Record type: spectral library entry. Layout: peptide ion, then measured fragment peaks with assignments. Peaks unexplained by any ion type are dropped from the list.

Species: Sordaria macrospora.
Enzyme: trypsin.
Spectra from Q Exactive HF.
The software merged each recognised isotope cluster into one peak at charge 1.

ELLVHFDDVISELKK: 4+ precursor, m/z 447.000
[129.102, 357] y1-H2O
[130.086, 35] y1-NH3
[147.113, 66] y1
[215.139, 122] a2
[225.123, 52] b2-H2O
[257.196, 40] y2-H2O
[275.207, 164] y2
[312.156, 36] ISE-H2O internal
[330.167, 70] ISE internal
[350.218, 89] LVH internal
[359.228, 44] y6++
[378.131, 40] FDD internal
[388.291, 140] y3
[400.159, 28] HFD internal
[444.241, 34] y11+++
[499.230, 31] VHFD internal
[499.324, 33] y4-H2O
[515.188, 247] HFDD internal
[517.334, 106] y4
[586.357, 27] y5-H2O
[604.367, 999] y5
[665.855, 73] y11++
[717.451, 243] y6
[951.454, 125] b8-H2O
[969.467, 42] b8
[1193.639, 42] y10
[1429.768, 23] y12
Estimated confidence: almost certain